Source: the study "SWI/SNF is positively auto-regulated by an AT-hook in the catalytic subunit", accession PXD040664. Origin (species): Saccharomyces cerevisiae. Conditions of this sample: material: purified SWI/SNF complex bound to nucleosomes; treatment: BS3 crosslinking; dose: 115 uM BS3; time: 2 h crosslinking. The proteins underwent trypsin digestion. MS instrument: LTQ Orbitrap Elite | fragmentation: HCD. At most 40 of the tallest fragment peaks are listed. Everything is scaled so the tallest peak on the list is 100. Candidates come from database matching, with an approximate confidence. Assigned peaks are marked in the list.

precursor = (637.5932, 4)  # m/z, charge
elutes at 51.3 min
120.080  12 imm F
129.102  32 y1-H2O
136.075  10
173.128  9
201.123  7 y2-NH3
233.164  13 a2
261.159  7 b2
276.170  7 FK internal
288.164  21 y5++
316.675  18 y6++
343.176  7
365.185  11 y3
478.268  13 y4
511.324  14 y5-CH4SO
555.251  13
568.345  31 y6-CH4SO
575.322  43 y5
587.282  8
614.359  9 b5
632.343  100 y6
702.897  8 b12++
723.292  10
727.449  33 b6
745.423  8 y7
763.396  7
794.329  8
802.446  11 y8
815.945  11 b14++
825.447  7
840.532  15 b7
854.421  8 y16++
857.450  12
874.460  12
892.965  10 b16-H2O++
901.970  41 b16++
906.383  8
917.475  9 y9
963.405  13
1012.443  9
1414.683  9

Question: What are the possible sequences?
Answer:
* LFKPQLISDKFSPEDGLGPLM[+15.9949]AK (firm, 99%)

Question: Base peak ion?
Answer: At m/z 632.343: y6, corresponding to the last 6 residues (GPLMAK), charge 1+.

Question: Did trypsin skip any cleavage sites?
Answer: 1 altogether: after K10.